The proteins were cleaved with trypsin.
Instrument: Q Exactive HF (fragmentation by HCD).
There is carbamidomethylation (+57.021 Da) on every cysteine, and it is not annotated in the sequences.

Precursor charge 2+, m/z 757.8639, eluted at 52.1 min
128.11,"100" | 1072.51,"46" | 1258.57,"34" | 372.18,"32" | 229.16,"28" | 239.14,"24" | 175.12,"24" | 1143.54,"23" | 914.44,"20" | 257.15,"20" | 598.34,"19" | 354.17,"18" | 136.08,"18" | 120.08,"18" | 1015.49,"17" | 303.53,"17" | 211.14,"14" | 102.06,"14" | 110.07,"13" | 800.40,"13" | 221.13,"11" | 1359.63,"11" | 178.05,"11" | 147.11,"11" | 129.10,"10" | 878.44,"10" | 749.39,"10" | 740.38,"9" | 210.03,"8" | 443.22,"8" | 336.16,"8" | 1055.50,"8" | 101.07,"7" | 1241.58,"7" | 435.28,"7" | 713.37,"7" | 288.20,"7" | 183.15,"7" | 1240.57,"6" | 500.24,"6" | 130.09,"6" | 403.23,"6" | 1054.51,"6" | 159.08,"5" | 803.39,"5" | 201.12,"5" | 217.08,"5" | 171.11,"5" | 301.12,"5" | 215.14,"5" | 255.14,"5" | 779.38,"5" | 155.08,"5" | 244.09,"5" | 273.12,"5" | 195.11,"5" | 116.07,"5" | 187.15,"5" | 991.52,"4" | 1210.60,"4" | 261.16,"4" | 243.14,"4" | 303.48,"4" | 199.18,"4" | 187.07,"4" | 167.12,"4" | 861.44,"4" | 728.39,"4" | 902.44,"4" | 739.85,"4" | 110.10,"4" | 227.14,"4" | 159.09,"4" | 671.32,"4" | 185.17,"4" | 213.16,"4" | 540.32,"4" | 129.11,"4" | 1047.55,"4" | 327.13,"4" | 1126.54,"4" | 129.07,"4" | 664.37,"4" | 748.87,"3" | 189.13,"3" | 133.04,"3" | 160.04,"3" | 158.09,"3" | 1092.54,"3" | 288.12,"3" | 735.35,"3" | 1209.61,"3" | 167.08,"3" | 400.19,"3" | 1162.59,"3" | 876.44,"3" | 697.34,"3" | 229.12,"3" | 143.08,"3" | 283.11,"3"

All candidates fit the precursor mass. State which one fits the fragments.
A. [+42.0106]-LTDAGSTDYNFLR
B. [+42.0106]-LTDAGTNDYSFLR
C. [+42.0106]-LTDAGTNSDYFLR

Answer: C, [+42.0106]-LTDAGTNSDYFLR. b and y ions matched: 12 for A, 14 for B and 16 for C.

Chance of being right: 0.85
Peak identities:
101.07 → int. AG-CO
120.08 → imm. F
128.11 → a1
129.07 → int. AG
129.11 → imm. R
136.08 → imm. Y
158.09 → y1-NH3
159.08 → int. GT
175.12 → y1
187.07 → int. DA
217.08 → int. TD
229.16 → a2
239.14 → b2-H2O
244.09 → int. DAG
257.15 → b2
261.16 → int. FL
288.12 → int. TDA
288.20 → y2
354.17 → b3-H2O
372.18 → b3
435.28 → y3
443.22 → b4
500.24 → b5
598.34 → y4
671.32 → y12-H2O(2+)
713.37 → y5
748.87 → precursor-H2O(2+)
800.40 → y6
914.44 → y7
1015.49 → y8
1054.51 → y9-H2O
1055.50 → y9-NH3
1072.51 → y9
1126.54 → y10-NH3
1143.54 → y10
1240.57 → y11-H2O
1241.58 → y11-H2O isotope
1258.57 → y11
1359.63 → y12